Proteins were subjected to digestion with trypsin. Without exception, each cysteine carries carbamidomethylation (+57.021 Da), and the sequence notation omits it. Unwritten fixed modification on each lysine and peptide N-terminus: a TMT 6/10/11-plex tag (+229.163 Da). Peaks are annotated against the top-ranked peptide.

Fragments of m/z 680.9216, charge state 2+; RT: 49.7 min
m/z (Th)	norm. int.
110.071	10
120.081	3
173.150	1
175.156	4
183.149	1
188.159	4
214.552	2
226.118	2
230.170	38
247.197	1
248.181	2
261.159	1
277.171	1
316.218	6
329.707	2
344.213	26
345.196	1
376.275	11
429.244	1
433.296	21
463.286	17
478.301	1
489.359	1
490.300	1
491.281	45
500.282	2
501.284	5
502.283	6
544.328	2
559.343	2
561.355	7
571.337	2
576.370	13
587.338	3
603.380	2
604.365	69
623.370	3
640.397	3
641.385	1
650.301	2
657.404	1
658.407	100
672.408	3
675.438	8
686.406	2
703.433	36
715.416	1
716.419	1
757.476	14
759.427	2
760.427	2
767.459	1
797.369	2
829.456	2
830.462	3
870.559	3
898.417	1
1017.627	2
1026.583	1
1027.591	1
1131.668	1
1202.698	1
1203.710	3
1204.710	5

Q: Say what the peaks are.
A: 376.275 is y1+, 433.296 is y2+, 561.355 is y3+, 658.407 is y4+, 329.707 is y4++, 757.476 is y5+, 870.559 is y6+, 1017.627 is y7+, 344.213 is b1+, 491.281 is b2+, 604.365 is b3+, 703.433 is b4+, 544.328 is y3-NH3+, 640.397 is y4-H2O+, 641.385 is y4-NH3+, 587.338 is b3-NH3+, 686.406 is b4-NH3+, 316.218 is a1+, 463.286 is a2+, 576.370 is a3+, 675.438 is a4+, 672.408 is parent-NH3++, 226.118 is PQ internal, 261.159 is FL internal, 120.081 is Imm-F, 230.170 is cleaved tag

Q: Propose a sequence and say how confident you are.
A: NFLVPQGK, probability 0.99